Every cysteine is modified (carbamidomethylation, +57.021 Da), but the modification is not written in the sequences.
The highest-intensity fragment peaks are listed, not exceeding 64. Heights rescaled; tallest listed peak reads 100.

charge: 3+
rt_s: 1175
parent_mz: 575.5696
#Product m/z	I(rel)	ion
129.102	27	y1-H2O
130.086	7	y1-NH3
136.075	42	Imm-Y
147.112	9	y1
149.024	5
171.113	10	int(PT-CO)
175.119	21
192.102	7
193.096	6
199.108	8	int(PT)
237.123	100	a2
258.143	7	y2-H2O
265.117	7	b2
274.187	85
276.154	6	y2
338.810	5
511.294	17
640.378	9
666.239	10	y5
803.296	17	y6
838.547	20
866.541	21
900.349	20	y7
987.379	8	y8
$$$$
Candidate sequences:
#1 TYGSPTMSPHCDDEK | firm
PTMs: only the fixed ones | Precursor mass error: +3.0 ppm | Explained intensity: 59% | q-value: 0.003 | Protein match: Phosphomannomutase / phosphoglucomutase (SAMN04488557_4163, A0A1I7NWU2) | Protein positions: 391-405 | Measured neutral mass: 1723.687 Da

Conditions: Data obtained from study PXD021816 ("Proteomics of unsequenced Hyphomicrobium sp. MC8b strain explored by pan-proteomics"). The analysed material came from Hyphomicrobium sp. MC8b. The sample: strain: MC8b; material: cells; medium: mineral minimal medium; time: exponential phase; genome: PRJEB40967. Digestion was done with trypsin. Instrument used: Q Exactive HF.